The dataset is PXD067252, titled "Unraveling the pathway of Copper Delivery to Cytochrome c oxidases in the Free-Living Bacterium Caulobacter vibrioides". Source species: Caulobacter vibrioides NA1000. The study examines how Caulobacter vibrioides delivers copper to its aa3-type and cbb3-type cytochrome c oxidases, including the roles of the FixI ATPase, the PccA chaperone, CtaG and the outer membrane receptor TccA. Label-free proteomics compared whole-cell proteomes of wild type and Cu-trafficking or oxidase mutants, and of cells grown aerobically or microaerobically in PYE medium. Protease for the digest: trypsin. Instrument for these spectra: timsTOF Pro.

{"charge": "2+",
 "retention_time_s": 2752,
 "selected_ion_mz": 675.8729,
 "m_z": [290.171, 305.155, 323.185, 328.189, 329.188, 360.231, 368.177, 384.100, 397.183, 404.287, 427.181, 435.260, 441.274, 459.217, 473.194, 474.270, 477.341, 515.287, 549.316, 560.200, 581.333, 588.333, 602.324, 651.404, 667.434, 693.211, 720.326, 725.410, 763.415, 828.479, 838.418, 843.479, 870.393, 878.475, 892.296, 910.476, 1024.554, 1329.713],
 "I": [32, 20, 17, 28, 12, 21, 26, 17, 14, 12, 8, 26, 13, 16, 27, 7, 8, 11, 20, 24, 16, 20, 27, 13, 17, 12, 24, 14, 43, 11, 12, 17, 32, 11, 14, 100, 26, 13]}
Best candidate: DVLLFVDNIFR (prob. 90%)
Modified residues: none | Chemical formula: C64H99N15O17 | Monoisotopic mass: 1349.7343 Da | Share of listed intensity explained: 31% | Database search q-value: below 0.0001 | Source protein: ATP synthase subunit beta (atpD, Q9A2V9) | Order taken from the database: D1-L3, V6-D7, N8-R11
Interpreted peaks:
ion	m/z
y7	910.476
y6	763.415
b3	328.189
int. LFV	360.231
b5	588.333
y4	549.316
b4	441.274